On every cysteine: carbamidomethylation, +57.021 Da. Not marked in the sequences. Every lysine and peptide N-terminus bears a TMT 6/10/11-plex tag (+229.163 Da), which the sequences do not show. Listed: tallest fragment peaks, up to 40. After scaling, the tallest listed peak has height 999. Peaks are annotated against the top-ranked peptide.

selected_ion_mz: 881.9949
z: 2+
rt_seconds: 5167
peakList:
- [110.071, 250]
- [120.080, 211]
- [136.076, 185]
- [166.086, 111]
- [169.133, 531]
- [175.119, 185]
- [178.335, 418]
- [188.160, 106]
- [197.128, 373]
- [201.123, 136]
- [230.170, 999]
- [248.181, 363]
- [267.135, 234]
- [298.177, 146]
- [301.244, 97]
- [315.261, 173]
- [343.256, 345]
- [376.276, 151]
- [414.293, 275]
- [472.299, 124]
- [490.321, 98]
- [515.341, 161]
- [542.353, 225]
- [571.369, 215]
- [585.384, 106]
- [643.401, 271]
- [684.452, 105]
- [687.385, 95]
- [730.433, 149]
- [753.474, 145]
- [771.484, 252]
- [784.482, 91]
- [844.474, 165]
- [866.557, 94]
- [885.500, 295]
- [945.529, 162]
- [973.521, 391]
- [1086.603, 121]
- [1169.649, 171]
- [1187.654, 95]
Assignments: {"166.086": "y1 +F", "267.135": "y2 +T", "343.256": "b1 +L", "414.293": "b2 +A", "515.341": "b3 +T", "643.401": "b4 +Q", "730.433": "b5 +S", "844.474": "b6 +N", "973.521": "b7 +E", "1086.603": "b8 +I", "1187.654": "b9 +T", "1169.649": "b9-18", "315.261": "a1", "945.529": "a7", "298.177": "int. PVT", "120.080": "F immonium", "230.170": "intact tag"}
Plausible peptides: {"LATQSNEITIPVTF": "99%"}
Modified residues: only the fixed ones; Elemental formula: C77[13C]4H132N17[15N]O25; Share of listed intensity explained: 47%; Organism: Homo sapiens; Neutral mass: 1761.975 Da; Specificity: one end was not made by the enzyme; Residues whose order the peaks leave open: I10-V12

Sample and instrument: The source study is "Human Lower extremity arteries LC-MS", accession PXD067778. The sample comes from Homo sapiens. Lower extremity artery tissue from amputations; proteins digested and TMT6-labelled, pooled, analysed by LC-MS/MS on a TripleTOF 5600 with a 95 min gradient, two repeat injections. Proteins were subjected to digestion with trypsin. The peptide ions were fragmented by HCD; the mass spectrometer was TripleTOF 5600.